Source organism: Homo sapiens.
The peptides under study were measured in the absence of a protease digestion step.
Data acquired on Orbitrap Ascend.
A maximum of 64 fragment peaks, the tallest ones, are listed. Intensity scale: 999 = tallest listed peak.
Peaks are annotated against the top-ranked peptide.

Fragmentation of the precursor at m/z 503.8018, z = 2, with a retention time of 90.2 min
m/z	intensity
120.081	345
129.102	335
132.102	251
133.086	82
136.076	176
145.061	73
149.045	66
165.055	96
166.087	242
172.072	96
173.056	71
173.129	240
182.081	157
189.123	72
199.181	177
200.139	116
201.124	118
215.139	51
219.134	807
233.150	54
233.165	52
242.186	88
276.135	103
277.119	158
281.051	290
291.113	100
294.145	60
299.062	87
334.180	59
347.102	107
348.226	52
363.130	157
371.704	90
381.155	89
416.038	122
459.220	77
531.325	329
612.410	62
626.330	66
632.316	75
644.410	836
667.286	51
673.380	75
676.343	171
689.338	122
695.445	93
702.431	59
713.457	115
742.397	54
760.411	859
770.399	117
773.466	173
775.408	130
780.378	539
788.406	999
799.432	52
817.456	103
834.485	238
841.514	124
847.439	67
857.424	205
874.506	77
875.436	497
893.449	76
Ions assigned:
y1 166.087
y2 294.145
b2 242.186
b6 612.410
b7 713.457
b8 841.514
y2-H2O 276.135
y2-NH3 277.119
b7-H2O 695.445
b7-H2O^2 348.226
imm(F) 120.081
Candidate: LKLGSLTQF - strong
Mods: none
Theoretical neutral mass: 1005.5859 Da
Intensity explained: 12%
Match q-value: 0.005
Taxon: Homo sapiens